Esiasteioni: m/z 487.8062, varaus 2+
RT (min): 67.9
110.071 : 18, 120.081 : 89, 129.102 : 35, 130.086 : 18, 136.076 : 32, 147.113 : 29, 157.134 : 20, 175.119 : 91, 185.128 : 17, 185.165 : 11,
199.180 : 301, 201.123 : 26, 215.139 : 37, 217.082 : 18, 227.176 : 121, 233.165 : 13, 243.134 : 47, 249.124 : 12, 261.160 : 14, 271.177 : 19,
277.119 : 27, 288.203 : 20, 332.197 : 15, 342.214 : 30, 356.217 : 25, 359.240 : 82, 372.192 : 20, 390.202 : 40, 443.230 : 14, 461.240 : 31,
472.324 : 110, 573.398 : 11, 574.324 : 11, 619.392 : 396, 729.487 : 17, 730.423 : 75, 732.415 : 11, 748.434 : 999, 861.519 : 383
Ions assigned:
175.119	y1+
288.203	y2+
359.240	y3+
472.324	y4+
619.392	y5+
748.434	y6+
861.519	y7+
227.176	b2+
356.217	b3+
271.177	y2-NH3+
342.214	y3-NH3+
730.423	y6-H2O+
199.180	a2+
157.134	int(LA-CO)
185.128	int(LA)
215.139	int(LE-CO)
233.165	int(FL-CO)
243.134	int(LE)
249.124	int(EF-CO)
261.160	int(FL)
277.119	int(EF)
332.197	int(FLA)
372.192	int(LEF-H2O)
390.202	int(LEF)
461.240	int(EFLA)
120.081	immonium F
Match: ILEFLAIR (prob. 65%) or ILEFIAIR (prob. 30%)
Observed mass: 973.598 Da

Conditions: The proteins had been digested by trypsin. The experiment used Orbitrap Exploris 480 as its mass spectrometer.